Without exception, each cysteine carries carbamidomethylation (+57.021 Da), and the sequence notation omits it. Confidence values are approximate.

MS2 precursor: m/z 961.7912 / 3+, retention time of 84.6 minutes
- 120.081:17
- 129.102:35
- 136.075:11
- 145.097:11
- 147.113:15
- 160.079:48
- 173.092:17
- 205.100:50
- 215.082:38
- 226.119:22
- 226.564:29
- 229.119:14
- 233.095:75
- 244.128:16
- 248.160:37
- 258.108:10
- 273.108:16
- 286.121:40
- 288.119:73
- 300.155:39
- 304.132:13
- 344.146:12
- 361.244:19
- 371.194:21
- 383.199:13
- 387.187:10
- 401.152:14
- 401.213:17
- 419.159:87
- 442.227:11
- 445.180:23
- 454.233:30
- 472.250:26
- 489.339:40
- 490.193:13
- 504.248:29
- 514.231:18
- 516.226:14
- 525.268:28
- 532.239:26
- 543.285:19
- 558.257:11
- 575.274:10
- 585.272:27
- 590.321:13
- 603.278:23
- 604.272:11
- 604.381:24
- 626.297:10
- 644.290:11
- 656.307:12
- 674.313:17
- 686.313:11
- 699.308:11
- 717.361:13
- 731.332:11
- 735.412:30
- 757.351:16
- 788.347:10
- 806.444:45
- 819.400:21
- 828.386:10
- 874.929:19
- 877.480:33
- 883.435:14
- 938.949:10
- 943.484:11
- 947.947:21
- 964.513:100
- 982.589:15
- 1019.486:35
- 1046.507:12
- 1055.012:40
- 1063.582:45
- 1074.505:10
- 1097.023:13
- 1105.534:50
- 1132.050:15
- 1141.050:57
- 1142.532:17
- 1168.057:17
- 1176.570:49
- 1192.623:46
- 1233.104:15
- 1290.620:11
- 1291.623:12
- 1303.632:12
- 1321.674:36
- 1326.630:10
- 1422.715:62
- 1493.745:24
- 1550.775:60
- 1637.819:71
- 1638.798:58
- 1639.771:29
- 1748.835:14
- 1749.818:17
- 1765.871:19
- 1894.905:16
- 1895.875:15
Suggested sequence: MTADLAATAE[Methyl]EQSGATEEVSAAMDKITK
Certainty: 0.80
Also possible: MTADLAATAEE[Methyl]QSGATEEVSAAMDKITK (prob. 0.05)
Positional isomers that this scan does not fully resolve.
Taxon: Fervidobacterium pennivorans
Neutral mass: 2882.352 Da
Labelled peaks, assuming the first: y(1) 147.11, y(2) 248.16, y(3) 361.24, y(4) 489.34, y(6) 735.41, y(7) 806.44, y(8) 877.48, y(9) 964.51, y(10) 1063.58, y(11) 1192.62, y(12) 1321.67, y(13) 1422.72, y(14) 1493.75, y(15) 1550.78, y(16) 1637.82, y(16)++ 819.40, y(17) 1765.87, y(17)++ 883.44, y(18) 1894.91, y(18)++ 947.95, y(19)++ 1019.49, y(20)++ 1055.01, y(21)++ 1105.53, y(22)++ 1141.05, y(23)++ 1176.57, y(24)++ 1233.10, y(25)++ 1290.62, b(2) 233.10, b(3) 304.13, b(4) 419.16, b(5) 532.24, b(6) 603.28, b(7) 674.31, y(1)-H2O 129.10, y(17)-NH3 1748.84, y(17)-NH3++ 874.93, y(18)-H2O++ 938.95, y(21)-NH3++ 1097.02, y(22)-H2O++ 1132.05, y(23)-NH3++ 1168.06, b(2)-H2O 215.08, b(3)-H2O 286.12, b(4)-H2O 401.15, b(5)-H2O 514.23, b(6)-H2O 585.27, b(7)-H2O 656.31, b(8)-H2O 757.35, b(9)-H2O 828.39, a(2) 205.10, a(5) 504.25, TA-CO internal 145.10, TA internal 173.09, DL internal 229.12, DK internal 244.13, EQ internal 258.11, E[Methyl]E internal 273.11, TAD internal 288.12, ADL internal 300.16, AE[Methyl]E internal 344.15, ADLA internal 371.19, ATAE[Methyl] internal 387.19

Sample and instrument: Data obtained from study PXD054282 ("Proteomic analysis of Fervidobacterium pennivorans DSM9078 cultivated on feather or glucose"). The specimen is from Fervidobacterium pennivorans DSM 9078. Conditions of this sample: strain: DSM 9078; genome: CP003260. Peptides were produced with trypsin as the protease. Acquired on Orbitrap Exploris 480.